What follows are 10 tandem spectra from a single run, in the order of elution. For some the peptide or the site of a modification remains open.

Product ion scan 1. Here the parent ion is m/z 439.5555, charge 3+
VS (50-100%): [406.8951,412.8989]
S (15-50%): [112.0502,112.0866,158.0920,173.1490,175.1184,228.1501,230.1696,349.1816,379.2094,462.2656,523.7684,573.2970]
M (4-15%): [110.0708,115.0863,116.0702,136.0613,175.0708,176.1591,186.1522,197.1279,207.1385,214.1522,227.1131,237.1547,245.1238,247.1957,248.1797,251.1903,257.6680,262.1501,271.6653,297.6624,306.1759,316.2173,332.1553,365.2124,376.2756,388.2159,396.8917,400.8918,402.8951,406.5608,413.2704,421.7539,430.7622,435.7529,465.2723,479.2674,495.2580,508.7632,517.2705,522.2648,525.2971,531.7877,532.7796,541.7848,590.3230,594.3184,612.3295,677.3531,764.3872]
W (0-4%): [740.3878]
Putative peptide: [+229.1629]-S[+79.9663]RSSQLSSR (confident, 98%)
PTMs: a TMT 6/10/11-plex tag on the N-terminus and phosphorylation on S1
Precursor error: -0.1 ppm
Protein match: Inner centromere protein (INCENP, Q9NQS7)
Taxon: Homo sapiens
Precursor neutral mass: 1315.645 Da
Fragment assignments:
parent-H3PO4+++ 406.90
y(3) 349.18
y(1) 175.12
whole tag 230.17
y(4) 462.27
y(1)-NH3 158.09
y(5)-NH3 573.30
b(2)-H3PO4++ 228.15
R-NH3 immonium 112.09
b(5)-H3PO4++ 379.21
y(7) 764.39
y(5) 590.32
y(6) 677.35
y(2)-NH3 245.12
b(7)-H3PO4++ 479.27
y(2) 262.15
y(3)-NH3 332.16
b(6)-H3PO4++ 435.75
int. SS 175.07
b(3)-H3PO4++ 271.67

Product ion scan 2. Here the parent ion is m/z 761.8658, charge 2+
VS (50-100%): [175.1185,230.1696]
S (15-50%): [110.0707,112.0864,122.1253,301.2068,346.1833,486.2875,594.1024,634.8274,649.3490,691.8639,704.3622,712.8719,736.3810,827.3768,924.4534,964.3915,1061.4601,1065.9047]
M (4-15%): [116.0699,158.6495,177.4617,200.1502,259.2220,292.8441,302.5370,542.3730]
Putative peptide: [+229.1629]-AANYSSTS[+79.9663]TRR (unlikely, 30%); or [+229.1629]-AANYSS[+79.9663]TSTRR (unlikely, 25%); or [+229.1629]-AANYSST[+79.9663]STRR (unlikely, 20%); or [+229.1629]-AANYSSTST[+79.9663]RR (unlikely, 20%)
Localization is not certain.
Protein match: Transmembrane protein 43 (TMEM43, Q9BTV4)
Taxon: Homo sapiens
Precursor neutral mass: 1521.717 Da
Fragment assignments for the leading candidate:
y(1) 175.12
whole tag 230.17
parent-H3PO4++ 712.87
b(1) 301.21
b(4) 649.35
R-NH3 immonium 112.09
b(5) 736.38
b(7) 924.45
b(3) 486.29

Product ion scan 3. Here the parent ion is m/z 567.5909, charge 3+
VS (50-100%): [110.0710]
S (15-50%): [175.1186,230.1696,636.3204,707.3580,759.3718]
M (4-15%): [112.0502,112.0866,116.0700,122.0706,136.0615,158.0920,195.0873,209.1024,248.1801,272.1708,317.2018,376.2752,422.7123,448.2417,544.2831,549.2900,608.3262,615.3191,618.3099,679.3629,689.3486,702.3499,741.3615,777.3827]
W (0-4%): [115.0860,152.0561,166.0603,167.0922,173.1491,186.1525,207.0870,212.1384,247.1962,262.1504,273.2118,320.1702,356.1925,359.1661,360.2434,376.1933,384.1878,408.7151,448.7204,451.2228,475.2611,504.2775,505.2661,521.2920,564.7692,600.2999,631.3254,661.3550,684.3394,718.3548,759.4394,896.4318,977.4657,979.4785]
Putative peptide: [+229.1629]-SMTSAHGSAS[+79.9663]VNSR (confident, 98%)
PTMs: a TMT 6/10/11-plex tag on the N-terminus and phosphorylation on S10
Precursor error: -2.5 ppm
Protein match: Centrosomal protein of 170 kDa (CEP170, Q5SW79)
Taxon: Homo sapiens
Precursor neutral mass: 1699.751 Da
Fragment assignments:
H immonium 110.07
y(8)-H3PO4 759.37
b(4) 636.32
b(5) 707.36
whole tag 230.17
y(1) 175.12
a(5) 679.36
y(7)-H3PO4 702.35
b(3) 549.29
b(4)-H2O 618.31
a(4) 608.33
R-NH3 immonium 112.09
y(6)-H3PO4 615.32
int. HG 195.09
b(5)-H2O 689.35
b(1) 317.20
y(1)-NH3 158.09
b(2) 448.24
int. AH 209.10
b(6)++ 422.71
y(5)-H3PO4 544.28
b(10)-H3PO4++ 564.77
y(9)-H3PO4++ 448.72
y(9)-H3PO4 896.43
y(4) 475.26
a(3) 521.29
y(3)-NH3 359.17
y(2) 262.15
y(3) 376.19
b(7)++ 451.22
int. HG-CO 167.09

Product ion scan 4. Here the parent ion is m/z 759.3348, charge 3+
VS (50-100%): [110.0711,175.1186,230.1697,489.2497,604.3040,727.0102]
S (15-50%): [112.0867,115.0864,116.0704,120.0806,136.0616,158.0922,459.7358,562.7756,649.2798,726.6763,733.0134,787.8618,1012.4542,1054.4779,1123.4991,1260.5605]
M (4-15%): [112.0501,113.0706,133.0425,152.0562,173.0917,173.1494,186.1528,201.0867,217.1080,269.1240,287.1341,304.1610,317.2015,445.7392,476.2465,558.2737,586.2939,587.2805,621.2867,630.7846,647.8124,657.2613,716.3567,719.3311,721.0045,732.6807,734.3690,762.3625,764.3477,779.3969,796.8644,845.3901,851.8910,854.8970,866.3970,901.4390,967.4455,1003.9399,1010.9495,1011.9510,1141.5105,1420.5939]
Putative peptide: [+229.1629]-SGDC[+57.0215]IRHS[+79.9663]STFDQTAER (confident, 99%)
PTMs: a TMT 6/10/11-plex tag on the N-terminus, carbamidomethylation on C4 and phosphorylation on S8
Precursor error: -2.9 ppm
Protein match: TSC22 domain family protein 2 (TSC22D2, O75157)
Taxon: Homo sapiens
Precursor neutral mass: 2274.983 Da
Fragment assignments:
y(1) 175.12
y(5) 604.30
b(3) 489.25
parent-H3PO4+++ 13C 727.01
H immonium 110.07
whole tag 230.17
parent-H3PO4+++ 726.68
b(12)-H3PO4++ 787.86
b(4) 649.28
b(6)++ 459.74
R-NH3 immonium 112.09
y(10)-H3PO4 1123.50
y(1)-NH3 158.09
F immonium 120.08
y(11)-H3PO4 1260.56
b(8)-H3PO4++ 562.78
y(9) 1054.48
b(6)-NH3 901.44
a(5) 734.37
y(5)-H2O 586.29
y(14)-H3PO4++ 845.39
b(5) 762.36
y(7) 866.40
b(1) 317.20
y(2)-NH3 287.13
a(4) 621.29
C(cam) immonium 133.04
y(6) 719.33
y(5)-NH3 587.28
y(4) 476.25
y(8) 967.45
y(11)-H3PO4++ 630.78
b(13)-H3PO4++ 851.89
int. AE 201.09
int. TA 173.09
y(2) 304.16

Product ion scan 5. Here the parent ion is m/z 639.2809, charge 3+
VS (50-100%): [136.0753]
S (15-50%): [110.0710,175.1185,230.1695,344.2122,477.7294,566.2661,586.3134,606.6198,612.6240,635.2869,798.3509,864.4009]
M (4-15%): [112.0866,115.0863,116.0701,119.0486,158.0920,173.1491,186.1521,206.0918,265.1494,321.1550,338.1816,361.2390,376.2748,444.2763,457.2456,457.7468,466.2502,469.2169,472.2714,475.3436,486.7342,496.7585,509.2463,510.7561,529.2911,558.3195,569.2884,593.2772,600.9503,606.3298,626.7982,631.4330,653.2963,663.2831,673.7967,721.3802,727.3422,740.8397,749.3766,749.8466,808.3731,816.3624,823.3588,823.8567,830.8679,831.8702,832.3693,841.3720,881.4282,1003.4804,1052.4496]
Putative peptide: [+229.1629]-NQGGYDRYS[+79.9663]GGNYR (confident, 99%)
PTMs: a TMT 6/10/11-plex tag on the N-terminus and phosphorylation on S9
Precursor error: -0.2 ppm
Protein match: RNA-binding protein 3 (RBM3, P98179)
Taxon: Homo sapiens
Precursor neutral mass: 1914.821 Da
Fragment assignments:
Y immonium 136.08
parent-H3PO4+++ 606.62
y(1) 175.12
whole tag 230.17
b(4) 586.31
y(7)-H3PO4 798.35
b(6) 864.40
y(5) 566.27
y(6)-H3PO4 635.29
b(1) 344.21
y(8)-H3PO4++ 477.73
R-NH3 immonium 112.09
b(7)++ 510.76
b(12)-H3PO4++ 740.84
y(1)-NH3 158.09
b(3) 529.29
b(2) 472.27
a(5) 721.38
y(2)-NH3 321.16
b(5) 749.38
a(2) 444.28
b(4)-NH3 569.29
y(4) 509.25
a(4) 558.32
y(2) 338.18
y(12)-H3PO4++ 673.80
b(9)-H3PO4++ 626.80
b(7)-NH3 1003.48

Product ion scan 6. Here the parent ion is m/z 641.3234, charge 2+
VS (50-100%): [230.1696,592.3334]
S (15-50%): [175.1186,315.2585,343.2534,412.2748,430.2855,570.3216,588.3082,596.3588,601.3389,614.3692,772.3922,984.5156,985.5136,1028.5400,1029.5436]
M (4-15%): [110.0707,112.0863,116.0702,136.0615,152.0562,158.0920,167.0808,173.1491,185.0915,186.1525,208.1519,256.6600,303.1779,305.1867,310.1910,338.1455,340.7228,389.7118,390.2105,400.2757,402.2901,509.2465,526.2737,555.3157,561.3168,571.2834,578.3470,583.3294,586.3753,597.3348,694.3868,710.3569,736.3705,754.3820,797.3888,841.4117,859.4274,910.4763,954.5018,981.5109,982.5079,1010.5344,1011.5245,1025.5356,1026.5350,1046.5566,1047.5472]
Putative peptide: [+229.1629]-LSPS[+79.9663]PTSQR (possible, 50%); or [+229.1629]-LS[+79.9663]PSPTSQR (possible, 45%)
Localization is not certain.
Protein match: Prelamin-A/C (LMNA, P02545)
Taxon: Homo sapiens
Precursor neutral mass: 1280.632 Da
Fragment assignments for the leading candidate:
whole tag 230.17
parent-H3PO4++ 592.33
b(1) 343.25
y(1) 175.12
b(2) 430.29
b(2)-H2O 412.27
a(1) 315.26
b(4)-H3PO4 596.36
y(5) 588.31
a(2) 402.29
y(8)-H3PO4 841.41
y(7)-H3PO4 754.38
y(1)-NH3 158.09
y(2) 303.18
R-NH3 immonium 112.09
y(5)-NH3 571.28
y(3) 390.21

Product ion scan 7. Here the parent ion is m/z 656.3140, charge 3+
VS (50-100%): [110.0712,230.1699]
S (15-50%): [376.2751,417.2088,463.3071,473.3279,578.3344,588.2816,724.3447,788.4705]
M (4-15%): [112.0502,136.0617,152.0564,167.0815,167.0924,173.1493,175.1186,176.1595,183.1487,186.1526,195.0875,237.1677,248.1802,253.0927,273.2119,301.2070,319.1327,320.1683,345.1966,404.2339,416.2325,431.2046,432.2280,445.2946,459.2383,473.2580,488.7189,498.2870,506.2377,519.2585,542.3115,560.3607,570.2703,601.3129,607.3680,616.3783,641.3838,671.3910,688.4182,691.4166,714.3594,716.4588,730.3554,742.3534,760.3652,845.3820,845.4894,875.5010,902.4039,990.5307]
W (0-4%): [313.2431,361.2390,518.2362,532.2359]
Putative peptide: [+229.1629]-DSSS[+79.9663]PGHDSPLDSK[+229.1629] (probable, 85%)
PTMs: a TMT 6/10/11-plex tag on the N-terminus, phosphorylation on S4 and a TMT 6/10/11-plex tag on K14
Precursor error: +5.8 ppm
Protein match: Treslin (TICRR, Q7Z2Z1)
Taxon: Homo sapiens
Precursor neutral mass: 1965.920 Da
Fragment assignments:
H immonium 110.07
whole tag 230.17
y(2) 463.31
y(1) 376.28
b(4)-H3PO4 588.28
y(5) 788.47
y(3) 578.33
int. HD 253.09
y(6) 875.50
y(4) 691.42
b(2) 432.23
b(1) 345.20
b(6)-H3PO4 742.35
int. GH-CO 167.09
y(7) 990.53
int. GH 195.09
a(2) 404.23
b(3) 519.26
y(2)-H2O 445.29

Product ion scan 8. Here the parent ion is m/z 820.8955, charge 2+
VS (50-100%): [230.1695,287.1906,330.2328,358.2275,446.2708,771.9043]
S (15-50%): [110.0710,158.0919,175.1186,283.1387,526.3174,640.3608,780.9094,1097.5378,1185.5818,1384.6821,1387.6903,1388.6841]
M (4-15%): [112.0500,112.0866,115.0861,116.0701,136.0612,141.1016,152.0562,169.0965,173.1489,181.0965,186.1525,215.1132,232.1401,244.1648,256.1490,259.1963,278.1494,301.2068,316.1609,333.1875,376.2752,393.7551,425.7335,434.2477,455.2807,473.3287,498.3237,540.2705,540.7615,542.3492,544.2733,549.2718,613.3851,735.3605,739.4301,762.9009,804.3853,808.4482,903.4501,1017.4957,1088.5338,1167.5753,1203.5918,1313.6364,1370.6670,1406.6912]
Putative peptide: [+229.1629]-GAPANVS[+79.9663]SSDLTGR (probable, 95%)
PTMs: a TMT 6/10/11-plex tag on the N-terminus and phosphorylation on S7
Precursor error: -0.3 ppm
Protein match: Casein kinase I isoform epsilon (CSNK1E, P49674)
Taxon: Homo sapiens
Precursor neutral mass: 1639.776 Da
Fragment assignments:
parent-H3PO4++ 771.90
whole tag 230.17
y(4) 446.27
a(2) 330.23
b(2) 358.23
b(1) 287.19
y(12)-H3PO4 1185.58
b(5) 640.36
y(1) 175.12
b(10)-H3PO4 1097.54
b(4) 526.32
int. PAN 283.14
y(1)-NH3 158.09
y(2) 232.14
R-NH3 immonium 112.09
y(9)-H3PO4 903.45
y(7) 735.36
y(11)-H3PO4 1088.53
y(8)-H3PO4 804.39
a(1) 259.20
y(10)-H3PO4 1017.50
y(2)-NH3 215.11
y(3) 333.19
int. AP-CO 141.10
int. AP 169.10
a(4) 498.32
y(3)-NH3 316.16
y(5)-NH3 544.27
b(6) 739.43
b(7)-H3PO4 808.45
b(3) 455.28

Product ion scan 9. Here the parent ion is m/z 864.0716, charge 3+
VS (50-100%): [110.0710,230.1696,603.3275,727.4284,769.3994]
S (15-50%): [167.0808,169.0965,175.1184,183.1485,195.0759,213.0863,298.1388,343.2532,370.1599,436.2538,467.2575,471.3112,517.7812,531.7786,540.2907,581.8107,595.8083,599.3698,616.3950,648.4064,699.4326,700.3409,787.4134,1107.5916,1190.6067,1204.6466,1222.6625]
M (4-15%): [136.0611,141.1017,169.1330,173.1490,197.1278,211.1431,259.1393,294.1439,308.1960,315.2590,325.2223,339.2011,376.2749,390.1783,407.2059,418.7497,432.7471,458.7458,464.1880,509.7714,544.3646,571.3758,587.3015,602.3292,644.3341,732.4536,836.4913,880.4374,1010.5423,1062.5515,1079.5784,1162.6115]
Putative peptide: [+229.1629]-LQQQHS[+79.9663]EQPPLQPS[+79.9663]PVMTR (confident, 99%)
PTMs: a TMT 6/10/11-plex tag on the N-terminus, phosphorylation on S6 and phosphorylation on S14
Precursor error: -3.3 ppm
Protein match: Torsin-1A-interacting protein 1 (TOR1AIP1, Q5JTV8)
Taxon: Homo sapiens
Precursor neutral mass: 2589.193 Da
Fragment assignments:
y(7)-H3PO4 769.40
b(4) 727.43
whole tag 230.17
H immonium 110.07
y(5) 603.33
b(3) 599.37
b(6)-H3PO4++ 467.26
b(8)-H3PO4++ 595.81
y(11)-H3PO4 1204.65
int. QPPL 436.25
b(7)-H3PO4++ 531.78
b(2) 471.31
y(10)-H3PO4 1107.59
y(1) 175.12
b(1) 343.25
a(4) 699.43
b(8)-H3PO4 1190.61
int. PL-CO 183.15
b(7)-H3PO4 1062.55
int. PL 211.14
b(5)++ 432.75
int. PLQ 339.20
b(9)-H3PO4++ 644.33
a(3) 571.38
y(3)-NH3 390.18
y(3) 407.21
int. PPL 308.20
a(1) 315.26
y(2)-NH3 259.14
int. PV 197.13
int. PV-CO 169.13
y(9)-H3PO4 1010.54

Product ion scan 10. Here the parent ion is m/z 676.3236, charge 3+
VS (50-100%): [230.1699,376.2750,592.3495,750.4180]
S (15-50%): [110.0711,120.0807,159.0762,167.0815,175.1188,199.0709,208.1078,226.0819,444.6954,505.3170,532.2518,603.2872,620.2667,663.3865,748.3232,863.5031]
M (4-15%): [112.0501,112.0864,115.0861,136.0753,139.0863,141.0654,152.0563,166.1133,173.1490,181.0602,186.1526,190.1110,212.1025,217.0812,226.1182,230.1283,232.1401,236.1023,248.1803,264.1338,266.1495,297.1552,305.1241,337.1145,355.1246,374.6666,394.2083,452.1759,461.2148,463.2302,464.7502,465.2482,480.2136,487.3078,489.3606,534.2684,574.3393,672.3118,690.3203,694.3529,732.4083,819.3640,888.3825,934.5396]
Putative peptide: [+42.0106]-SSSS[+79.9663]PPAGAASAAISASEK[+229.1629] (likely, 65%); or [+42.0106]-SSSSPPAGAAS[+79.9663]AAISASEK[+229.1629] (unlikely, 10%); or [+42.0106]-SSS[+79.9663]SPPAGAASAAISASEK[+229.1629] (unlikely, 10%)
Localization is not certain.
Protein match: Serine/threonine-protein phosphatase 2A 56 kDa regulatory subunit alpha isoform (PPP2R5A, Q15172)
Taxon: Homo sapiens
Precursor neutral mass: 2025.949 Da
Fragment assignments for the leading candidate:
y(1) 376.28
whole tag 230.17
y(3) 592.35
y(5) 750.42
y(2) 505.32
y(4) 663.39
b(2)-H2O 199.07
y(6) 863.50
int. PPA 266.15
int. PAG 226.12
int. PPAGA 394.21
y(2)-H2O 487.31
int. PAGA 297.16
y(3)-H2O 574.34
y(5)-H2O 732.41
b(2) 217.08
int. PPAGAA 465.25
y(7) 934.54

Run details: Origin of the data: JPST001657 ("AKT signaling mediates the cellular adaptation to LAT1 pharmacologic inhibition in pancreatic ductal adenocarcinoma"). The sample comes from Homo sapiens. The protease used was trypsin. Spectrometer: Q Exactive.